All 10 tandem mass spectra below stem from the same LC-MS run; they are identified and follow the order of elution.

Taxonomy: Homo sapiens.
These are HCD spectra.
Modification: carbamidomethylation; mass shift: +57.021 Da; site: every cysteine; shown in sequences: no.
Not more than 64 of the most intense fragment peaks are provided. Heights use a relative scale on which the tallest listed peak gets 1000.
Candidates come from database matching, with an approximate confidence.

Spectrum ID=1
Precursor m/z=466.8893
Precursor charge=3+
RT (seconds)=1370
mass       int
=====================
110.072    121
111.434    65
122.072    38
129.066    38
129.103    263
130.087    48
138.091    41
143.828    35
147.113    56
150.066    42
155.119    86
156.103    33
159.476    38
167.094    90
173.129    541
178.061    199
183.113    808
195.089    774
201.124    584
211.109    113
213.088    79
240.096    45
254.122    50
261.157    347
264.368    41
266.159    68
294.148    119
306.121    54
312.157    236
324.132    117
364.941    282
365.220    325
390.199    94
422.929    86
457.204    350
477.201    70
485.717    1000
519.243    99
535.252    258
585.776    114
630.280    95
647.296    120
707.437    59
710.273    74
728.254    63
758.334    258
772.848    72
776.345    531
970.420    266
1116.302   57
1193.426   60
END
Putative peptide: EVTVGHEQEEGGK
ID confidence: 0.99
Fragment assignments: y9++ 485.72; internal GH 195.09; a2+ 201.12; y7+ 776.35; y8++ 457.20; y3+ 261.16; y9+ 970.42; y1-H2O+ 129.10; y10++ 535.25; y7-H2O+ 758.33; immonium H 110.07; y6+ 647.30; internal GHE 324.13; y11++ 585.78; b2-H2O+ 211.11; y5+ 519.24; y6-NH3+ 630.28; y4+ 390.20; internal GH-CO 167.09; y9-NH3++ 477.20; y1+ 147.11; internal GHE-H2O 306.12; y1-NH3+ 130.09

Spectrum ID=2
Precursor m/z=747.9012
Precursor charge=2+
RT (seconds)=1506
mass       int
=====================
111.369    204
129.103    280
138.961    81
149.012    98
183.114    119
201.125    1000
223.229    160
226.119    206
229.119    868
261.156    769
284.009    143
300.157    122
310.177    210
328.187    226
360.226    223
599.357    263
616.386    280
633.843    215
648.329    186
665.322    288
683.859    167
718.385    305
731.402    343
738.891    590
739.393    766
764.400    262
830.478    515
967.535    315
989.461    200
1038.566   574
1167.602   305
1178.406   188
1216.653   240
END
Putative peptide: EVVEAHVDQKNKV
ID confidence: 0.99
Fragment assignments: a2+ 201.13; b2+ 229.12; p-NH3++ 739.39; p-H2O++ 738.89; y9+ 1038.57; y7+ 830.48; y6+ 731.40; y8+ 967.54; y10+ 1167.60; b6+ 665.32; y5+ 616.39; y5-NH3+ 599.36; b7+ 764.40; b3+ 328.19; y3+ 360.23; y11++ 633.84; b3-H2O+ 310.18; b9-H2O+ 989.46; internal VEA 300.16

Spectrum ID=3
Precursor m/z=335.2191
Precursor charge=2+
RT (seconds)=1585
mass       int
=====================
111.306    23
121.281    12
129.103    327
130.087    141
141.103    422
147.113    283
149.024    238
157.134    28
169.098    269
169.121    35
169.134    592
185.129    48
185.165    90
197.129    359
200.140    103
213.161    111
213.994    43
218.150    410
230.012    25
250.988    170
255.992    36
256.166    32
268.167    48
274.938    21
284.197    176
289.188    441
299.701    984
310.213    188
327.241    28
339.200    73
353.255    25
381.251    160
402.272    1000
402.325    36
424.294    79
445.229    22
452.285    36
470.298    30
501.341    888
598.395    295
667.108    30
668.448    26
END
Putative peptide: APVLAAK
ID confidence: 0.99
Fragment assignments: y4+ 402.27; y6++ 299.70; y5+ 501.34; internal PV-CO 169.13; y3+ 289.19; a2+ 141.10; y2+ 218.15; internal PV 197.13; y1-H2O+ 129.10; y6+ 598.40; y1+ 147.11; b2+ 169.10; internal PVL 310.21; internal VLA 284.20; b4+ 381.25; y1-NH3+ 130.09; internal VL 213.16; y2-H2O+ 200.14; internal VL-CO 185.17; a5+ 424.29; internal LA 185.13; b3+ 268.17; b5+ 452.29; internal LAA 256.17; internal LA-CO 157.13; a4+ 353.26

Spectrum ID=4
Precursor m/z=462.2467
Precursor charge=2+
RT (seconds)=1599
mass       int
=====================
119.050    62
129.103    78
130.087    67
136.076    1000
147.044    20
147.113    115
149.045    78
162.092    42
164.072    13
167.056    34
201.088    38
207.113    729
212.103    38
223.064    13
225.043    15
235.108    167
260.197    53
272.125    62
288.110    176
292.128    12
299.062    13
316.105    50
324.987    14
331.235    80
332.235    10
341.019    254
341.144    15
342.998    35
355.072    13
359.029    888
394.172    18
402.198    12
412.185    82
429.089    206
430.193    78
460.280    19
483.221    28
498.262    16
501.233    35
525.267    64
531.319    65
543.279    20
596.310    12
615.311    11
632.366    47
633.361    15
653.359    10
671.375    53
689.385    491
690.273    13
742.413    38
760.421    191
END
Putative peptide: YAGTAEAIK
ID confidence: 0.99
Fragment assignments: immonium Y 136.08; a2+ 207.11; y7+ 689.39; y8+ 760.42; b2+ 235.11; y1+ 147.11; y3+ 331.24; y1-H2O+ 129.10; y1-NH3+ 130.09; y5+ 531.32; internal AEA 272.13; y7-H2O+ 671.38; y2+ 260.20; y6+ 632.37; y8-H2O+ 742.41; internal AE 201.09; y4+ 460.28; b3+ 292.13

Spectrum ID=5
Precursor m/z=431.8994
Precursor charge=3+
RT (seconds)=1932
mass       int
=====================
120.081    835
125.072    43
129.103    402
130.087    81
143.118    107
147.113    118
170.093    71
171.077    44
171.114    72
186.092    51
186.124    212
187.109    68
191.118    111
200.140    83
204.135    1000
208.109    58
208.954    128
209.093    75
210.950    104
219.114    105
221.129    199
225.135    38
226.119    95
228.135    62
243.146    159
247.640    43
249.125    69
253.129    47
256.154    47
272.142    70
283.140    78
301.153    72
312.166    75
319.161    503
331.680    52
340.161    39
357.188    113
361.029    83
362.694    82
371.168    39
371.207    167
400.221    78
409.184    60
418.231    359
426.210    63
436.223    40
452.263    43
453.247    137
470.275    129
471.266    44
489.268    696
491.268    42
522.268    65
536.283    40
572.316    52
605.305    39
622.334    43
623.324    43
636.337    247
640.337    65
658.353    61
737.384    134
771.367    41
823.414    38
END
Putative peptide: (carb)-AKNLSTFAVDGK
ID confidence: 0.99
Fragment assignments: y2+ 204.14; immonium F 120.08; y5+ 489.27; y3+ 319.16; y1-H2O+ 129.10; y4+ 418.23; y6+ 636.34; y2-H2O+ 186.12; internal TF-CO 221.13; b2+ 243.15; b4-NH3+ 453.25; y7+ 737.38; b4+ 470.28; y1+ 147.11; b3+ 357.19; internal FA-CO 191.12; internal AV-CO 143.12; internal FA 219.11; b2-NH3+ 226.12; internal NL-CO 200.14; y1-NH3+ 130.09; y4-H2O+ 400.22; internal AV 171.11; y3-H2O+ 301.15; b3-H2O++ 170.09; internal TF 249.13; y2-NH3+ 187.11; b6-H2O+ 640.34; internal NL 228.14; b6+ 658.35; b4-H2O+ 452.26; b3-NH3+ 340.16; b2-H2O+ 225.14

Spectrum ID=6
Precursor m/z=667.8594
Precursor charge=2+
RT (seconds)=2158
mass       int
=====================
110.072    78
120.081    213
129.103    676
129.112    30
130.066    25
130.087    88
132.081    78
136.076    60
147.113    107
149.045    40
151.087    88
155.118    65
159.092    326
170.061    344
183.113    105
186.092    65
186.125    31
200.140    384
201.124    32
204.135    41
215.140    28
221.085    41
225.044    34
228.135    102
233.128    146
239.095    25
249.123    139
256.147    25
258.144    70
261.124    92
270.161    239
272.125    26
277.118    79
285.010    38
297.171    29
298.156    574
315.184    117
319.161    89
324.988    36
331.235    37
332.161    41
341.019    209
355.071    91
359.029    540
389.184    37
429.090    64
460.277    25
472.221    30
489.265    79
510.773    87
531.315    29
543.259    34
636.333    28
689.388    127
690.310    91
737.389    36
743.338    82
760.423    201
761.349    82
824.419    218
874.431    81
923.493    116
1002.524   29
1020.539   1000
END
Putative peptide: KWPYAGTAEAIK
ID confidence: 0.98
Fragment assignments: y10+ 1020.54; y1-H2O+ 129.10; b2-NH3+ 298.16; immonium W 159.09; y8+ 760.42; y7+ 689.39; b2+ 315.18; y9+ 923.49; y1+ 147.11; y1-NH3+ 130.09; y10++ 510.77; immonium Y 136.08; internal PYA 332.16; internal PYAG 389.18; y3+ 331.24; b2-H2O+ 297.17; y10-H2O+ 1002.52; y5+ 531.32; internal AEA 272.13; y4+ 460.28

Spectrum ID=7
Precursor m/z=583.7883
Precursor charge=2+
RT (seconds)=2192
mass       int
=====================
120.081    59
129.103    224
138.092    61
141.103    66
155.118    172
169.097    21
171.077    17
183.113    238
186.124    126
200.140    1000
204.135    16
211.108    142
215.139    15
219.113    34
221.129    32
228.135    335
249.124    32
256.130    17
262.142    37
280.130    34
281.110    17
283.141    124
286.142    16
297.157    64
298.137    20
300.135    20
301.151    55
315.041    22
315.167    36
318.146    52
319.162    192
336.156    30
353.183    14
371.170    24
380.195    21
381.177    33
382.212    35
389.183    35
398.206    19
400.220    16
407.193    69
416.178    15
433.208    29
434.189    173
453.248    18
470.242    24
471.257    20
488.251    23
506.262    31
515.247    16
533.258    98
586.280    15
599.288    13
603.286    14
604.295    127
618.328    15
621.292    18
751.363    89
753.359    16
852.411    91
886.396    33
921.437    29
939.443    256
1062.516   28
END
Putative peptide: NLSTFAVDGKD
ID confidence: 0.99
Fragment assignments: a2+ 200.14; b2+ 228.14; y9+ 939.44; y3+ 319.16; y4+ 434.19; b2-NH3+ 211.11; y6+ 604.30; internal GK 186.12; y5+ 533.26; y8+ 852.41; y7+ 751.36; internal STFA 407.19; b3-H2O+ 297.16; immonium F 120.08; y3-H2O+ 301.15; internal STF-H2O 318.15; y2+ 262.14; b3+ 315.17; internal FA 219.11; internal TF-CO 221.13; internal TF 249.12; internal STF 336.16; y9-H2O+ 921.44; internal FAVD 433.21; b3-NH3+ 298.14; b4-H2O+ 398.21; y5-H2O+ 515.25; internal AVD 286.14; internal VDGK 400.22; y6-H2O+ 586.28; y4-H2O+ 416.18

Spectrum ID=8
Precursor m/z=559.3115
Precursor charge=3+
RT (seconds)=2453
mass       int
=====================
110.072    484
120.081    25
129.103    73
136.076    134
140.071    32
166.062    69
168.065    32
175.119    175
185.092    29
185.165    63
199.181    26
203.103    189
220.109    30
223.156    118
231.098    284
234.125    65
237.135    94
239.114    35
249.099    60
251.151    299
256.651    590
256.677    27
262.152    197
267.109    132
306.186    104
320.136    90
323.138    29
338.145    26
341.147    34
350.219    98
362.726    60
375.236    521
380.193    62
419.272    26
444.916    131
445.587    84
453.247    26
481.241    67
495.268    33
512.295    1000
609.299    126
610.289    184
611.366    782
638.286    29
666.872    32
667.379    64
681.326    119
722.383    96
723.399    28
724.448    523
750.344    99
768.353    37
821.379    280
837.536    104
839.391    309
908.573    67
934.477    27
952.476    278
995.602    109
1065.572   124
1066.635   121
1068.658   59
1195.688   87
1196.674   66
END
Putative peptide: TEIHEASAILVHLSR
ID confidence: 0.99
Fragment assignments: y4+ 512.30; y5+ 611.37; y4++ 256.65; y6+ 724.45; y3+ 375.24; immonium H 110.07; b8+ 839.39; internal IH 251.15; b2+ 231.10; b8-H2O+ 821.38; b9+ 952.48; y2+ 262.15; a2+ 203.10; b5+ 610.29; y1+ 175.12; internal HE 267.11; y12+++ 444.92; b10+ 1065.57; y10+ 1066.64; b6+ 681.33; internal IH-CO 223.16; y9+ 995.60; y5++ 306.19; y7+ 837.54; b7-H2O+ 750.34; internal LVH 350.22; internal VH 237.14; internal HEA-H2O 320.14; y11+ 1195.69; y8+ 908.57; b4+ 481.24; internal EIH 380.19; y6++ 362.73; internal HE-H2O 249.10; b7+ 768.35; internal HE-CO 239.11; y4-NH3+ 495.27; y12++ 666.87; b9-H2O+ 934.48; internal HEA 338.15; a4+ 453.25; y7++ 419.27

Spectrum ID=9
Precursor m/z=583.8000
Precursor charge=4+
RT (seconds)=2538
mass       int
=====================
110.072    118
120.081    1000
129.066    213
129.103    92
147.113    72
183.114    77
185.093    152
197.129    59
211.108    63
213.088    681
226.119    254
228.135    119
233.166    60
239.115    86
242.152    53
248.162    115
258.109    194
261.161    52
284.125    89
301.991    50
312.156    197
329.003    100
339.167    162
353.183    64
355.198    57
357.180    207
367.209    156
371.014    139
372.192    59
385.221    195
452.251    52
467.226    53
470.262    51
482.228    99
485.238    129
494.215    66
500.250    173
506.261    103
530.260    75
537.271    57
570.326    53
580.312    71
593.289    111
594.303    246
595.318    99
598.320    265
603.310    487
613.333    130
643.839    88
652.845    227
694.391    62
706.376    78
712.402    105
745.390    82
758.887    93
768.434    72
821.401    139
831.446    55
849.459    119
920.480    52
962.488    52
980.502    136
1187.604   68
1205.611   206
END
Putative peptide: GAEVQIFAPDVPQMHVIDHTK
ID confidence: 0.99
Fragment assignments: immonium F 120.08; internal PD 213.09; y10++ 603.31; b6+ 598.32; internal PQ 226.12; y10-H2O++ 594.30; y11++ 652.85; b2+ 129.07; b4+ 357.18; y10+ 1205.61; internal PDV 312.16; y3+ 385.22; b3+ 258.11; y4+ 500.25; b4-H2O+ 339.17; y3-H2O+ 367.21; internal PD-CO 185.09; y8+ 980.50; y5+ 613.33; b5+ 485.24; internal VQ 228.14; y7+ 849.46; immonium H 110.07; y2+ 248.16; internal PQMHV 593.29; y6+ 712.40; y13+++ 506.26; y5-H2O+ 595.32; y13++ 758.89; y1-H2O+ 129.10; internal APD 284.13; y11-H2O++ 643.84; internal HT 239.12; b7+ 745.39; internal PQMHVI 706.38; y1+ 147.11; b6-H2O+ 580.31; y10-H2O+ 1187.60; y6-H2O+ 694.39; internal IF-CO 233.17; internal VP 197.13; internal PDVPQ 537.27; y7-H2O+ 831.45; internal QI 242.15; b5-H2O+ 467.23; a6+ 570.33; internal IF 261.16; y8-H2O+ 962.49; internal EVQI 470.26

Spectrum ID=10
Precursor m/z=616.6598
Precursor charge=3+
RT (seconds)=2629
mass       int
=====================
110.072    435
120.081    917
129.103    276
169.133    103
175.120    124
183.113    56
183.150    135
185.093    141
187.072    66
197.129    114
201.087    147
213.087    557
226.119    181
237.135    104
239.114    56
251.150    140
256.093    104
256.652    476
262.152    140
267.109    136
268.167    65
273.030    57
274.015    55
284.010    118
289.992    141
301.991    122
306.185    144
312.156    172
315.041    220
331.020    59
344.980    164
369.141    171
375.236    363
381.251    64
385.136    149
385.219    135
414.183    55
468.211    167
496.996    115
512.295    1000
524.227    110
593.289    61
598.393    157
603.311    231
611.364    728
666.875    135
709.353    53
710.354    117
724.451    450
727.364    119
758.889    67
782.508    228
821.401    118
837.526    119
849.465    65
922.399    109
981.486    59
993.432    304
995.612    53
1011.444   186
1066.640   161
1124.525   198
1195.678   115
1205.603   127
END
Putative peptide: DGTEIHEASAILVHLSR
ID confidence: 0.99
Fragment assignments: y4+ 512.30; y5+ 611.36; y4++ 256.65; y6+ 724.45; immonium H 110.07; y3+ 375.24; b10-H2O+ 993.43; b11+ 1124.53; b10+ 1011.44; y10+ 1066.64; b4-H2O+ 385.14; internal EA 201.09; y5++ 306.19; y2+ 262.15; internal IH 251.15; internal HE 267.11; y12++ 666.88; y1+ 175.12; y7+ 837.53; y11+ 1195.68; b9-H2O+ 922.40; b3-H2O+ 256.09; internal VH 237.14; internal HE-CO 239.11; y9+ 995.61